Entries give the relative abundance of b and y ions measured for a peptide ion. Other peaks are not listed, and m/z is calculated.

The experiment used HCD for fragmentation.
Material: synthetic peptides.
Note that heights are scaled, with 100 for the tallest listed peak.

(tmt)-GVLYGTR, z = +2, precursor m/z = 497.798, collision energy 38
175.119 | 100 y1+
276.167 | 5 y2+
287.192 | 20 b1+
333.188 | 7 y3+
386.260 | 51 b2+
496.251 | 14 y4+
499.344 | 86 b3+
609.336 | 17 y5+
662.407 | 40 b4+
708.404 | 8 y6+
719.429 | 46 b5+
820.477 | 16 b6+

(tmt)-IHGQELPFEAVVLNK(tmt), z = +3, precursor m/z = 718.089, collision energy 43
240.660 | 6 b2++
269.171 | 5 b3++
333.200 | 39 b4++
343.254 | 19 b1+
376.276 | 36 y1+
397.722 | 100 b5++
454.264 | 67 b6++
480.313 | 25 b2+
490.319 | 71 y2+
502.790 | 19 b7++
537.335 | 15 b3+
576.324 | 7 b8++
603.403 | 61 y3+
640.845 | 12 b9++
665.393 | 21 b4+
676.364 | 4 b10++
702.471 | 41 y4+
794.436 | 70 b5+
801.540 | 12 y5+
872.577 | 8 y6+
907.520 | 74 b6+
1001.619 | 4 y7+
1004.573 | 2 b7+
1151.641 | 1 b8+
1280.684 | 5 b9+
1351.721 | 2 b10+

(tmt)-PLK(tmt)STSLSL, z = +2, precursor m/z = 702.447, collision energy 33
219.134 | 7 y2+
332.218 | 2 y3+
440.307 | 7 b2+
442.802 | 11 b4++
493.326 | 24 b5++
536.842 | 61 b6++
593.384 | 97 b7++
636.900 | 100 b8++
797.565 | 3 b3+
884.597 | 2 b4+
964.588 | 6 y7+
985.645 | 2 b5+
1072.677 | 2 b6+
1077.672 | 3 y8+
1185.761 | 2 b7+

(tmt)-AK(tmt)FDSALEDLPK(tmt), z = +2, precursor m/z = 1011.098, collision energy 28
301.207 | 4 b1+
376.276 | 17 y1+
473.328 | 95 y2+
586.413 | 100 y3+
658.465 | 8 b2+
660.882 | 1 b8++
701.440 | 11 y4+
718.395 | 17 b9++
774.937 | 9 b10++
805.534 | 5 b3+
823.464 | 2 b11++
830.482 | 4 y5+
860.998 | 5 y11++
920.561 | 33 b4+
943.566 | 3 y6+
1007.593 | 2 b5+
1014.603 | 2 y7+
1078.630 | 4 b6+
1101.635 | 18 y8+
1191.714 | 3 b7+
1216.662 | 2 y9+
1320.756 | 4 b8+
1363.731 | 2 y10+
1435.783 | 32 b9+
1548.867 | 10 b10+

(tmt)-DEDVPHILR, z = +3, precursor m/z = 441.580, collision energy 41
175.119 | 24 y1+
269.677 | 20 y4++
288.203 | 12 y2+
318.203 | 4 y5++
345.197 | 15 b1+
401.287 | 24 y3+
474.240 | 21 b2+
538.346 | 22 y4+
589.267 | 100 b3+
635.399 | 15 y5+
688.335 | 11 b4+

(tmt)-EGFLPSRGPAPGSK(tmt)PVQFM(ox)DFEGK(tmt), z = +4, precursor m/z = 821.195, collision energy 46
359.213 | 28 b1+
376.276 | 33 y1+
416.234 | 36 b2+
433.297 | 58 y2+
508.790 | 8 b7++
537.301 | 3 b8++
562.340 | 24 y3+
563.303 | 100 b3+
614.021 | 6 b14+++
621.346 | 4 b10++
676.387 | 73 b4+
679.395 | 6 b16+++
698.383 | 5 b12++
709.408 | 31 y4+
722.081 | 3 b17+++
741.899 | 6 b13++
773.440 | 3 b5+
824.435 | 17 y5+
837.114 | 2 y19+++
858.458 | 2 b20+++
860.472 | 7 b6+
907.481 | 12 b21+++
920.528 | 5 b14++
1016.573 | 3 b7+
1056.564 | 15 y15++
1241.684 | 4 b10+
1453.749 | 2 b23++
1482.790 | 4 b13+

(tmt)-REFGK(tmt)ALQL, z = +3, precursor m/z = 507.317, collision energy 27
132.102 | 50 y1+
258.161 | 100 b2++
260.160 | 50 y2+
630.895 | 50 b7++

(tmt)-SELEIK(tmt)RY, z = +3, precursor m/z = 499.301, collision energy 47
182.081 | 5 y1+
317.202 | 22 b1+
338.182 | 6 y2+
404.766 | 5 y4++
446.245 | 100 b2+
525.829 | 5 y6++
559.329 | 50 b3+
590.350 | 4 y7++
688.371 | 72 b4+
695.440 | 2 y3+
801.456 | 11 b5+
808.524 | 3 y4+
937.567 | 3 y5+

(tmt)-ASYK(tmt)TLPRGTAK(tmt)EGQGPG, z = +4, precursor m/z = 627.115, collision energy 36
173.092 | 95 y2+
230.114 | 65 y3+
301.207 | 18 b1+
358.172 | 3 y4+
388.239 | 6 b2+
454.784 | 15 b4++
459.287 | 26 b8+++
505.308 | 27 b5++
511.977 | 3 b10+++
551.303 | 3 b3+
561.850 | 67 b6++
652.386 | 8 y15+++
654.742 | 5 b12+++
688.427 | 6 b8++
697.756 | 16 b13+++
706.741 | 10 y16+++
716.763 | 20 b14+++
735.751 | 28 y17+++
748.923 | 6 y13++
759.449 | 91 b15+++
778.456 | 100 b16+++
799.447 | 8 y14++
901.494 | 5 y7+
1059.607 | 5 y16++
1130.600 | 10 y10+

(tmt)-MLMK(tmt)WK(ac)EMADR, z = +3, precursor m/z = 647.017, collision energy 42
175.119 | 100 y1+
290.146 | 5 y2+
361.211 | 32 b1+
474.295 | 26 b2+
481.800 | 15 b4++
492.223 | 18 y4+
574.840 | 6 b5++
605.335 | 11 b3+
621.266 | 7 y5+
659.893 | 8 b6++
667.858 | 3 y8++
724.414 | 15 b7++
789.920 | 5 y10++
791.372 | 7 y6+
882.966 | 4 b10++
977.451 | 7 y7+

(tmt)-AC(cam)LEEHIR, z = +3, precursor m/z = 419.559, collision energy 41
175.119 | 58 y1+
213.135 | 16 y3++
288.203 | 32 y2+
301.207 | 64 b1+
425.262 | 28 y3+
461.238 | 100 b2+
554.305 | 18 y4+
574.322 | 15 b3+
683.347 | 12 y5+
703.365 | 9 b4+
796.431 | 3 y6+
832.407 | 2 b5+

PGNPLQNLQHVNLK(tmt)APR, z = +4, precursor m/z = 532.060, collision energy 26
155.081 | 9 b2+
175.119 | 3 y1+
269.124 | 27 b3+
388.579 | 5 y8+++
464.301 | 9 y6++
468.959 | 3 y10+++
479.261 | 3 b5+
506.974 | 7 y11+++
513.835 | 12 y7++
549.660 | 9 y12+++
582.364 | 27 y8++
587.355 | 5 y13+++
619.706 | 100 y14+++
646.393 | 19 y9++
657.720 | 22 y15+++
676.727 | 30 y16+++
702.935 | 5 y10++
721.363 | 4 b7+
759.957 | 14 y11++
823.986 | 7 y12++

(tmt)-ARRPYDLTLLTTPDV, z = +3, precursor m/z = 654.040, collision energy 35
118.086 | 6 y1+
229.158 | 14 b2++
233.113 | 16 y2+
301.207 | 2 b1+
330.166 | 100 y3+
431.214 | 7 y4+
437.266 | 4 b5++
494.780 | 64 b6++
601.846 | 19 b8++
613.410 | 2 b3+
658.388 | 52 b9++
714.930 | 43 b10++
765.454 | 25 b11++
815.978 | 15 b12++
873.526 | 2 b5+
922.017 | 12 b14++
988.553 | 4 b6+

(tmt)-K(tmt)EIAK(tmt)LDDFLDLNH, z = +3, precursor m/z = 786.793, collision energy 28
156.077 | 100 y1+
270.120 | 25 y2+
358.739 | 1 b2++
383.204 | 18 y3+
415.281 | 1 b3++
498.231 | 6 y4+
587.428 | 3 b1+
611.315 | 2 y5+
629.429 | 7 b5++
685.971 | 4 b6++
716.471 | 3 b2+
743.484 | 31 b7++
758.383 | 10 y6+
800.997 | 42 b8++
829.555 | 2 b3+
873.410 | 5 y7+
874.532 | 6 b9++
931.074 | 10 b10++
988.587 | 48 b11++
1045.129 | 22 b12++
1102.151 | 62 b13++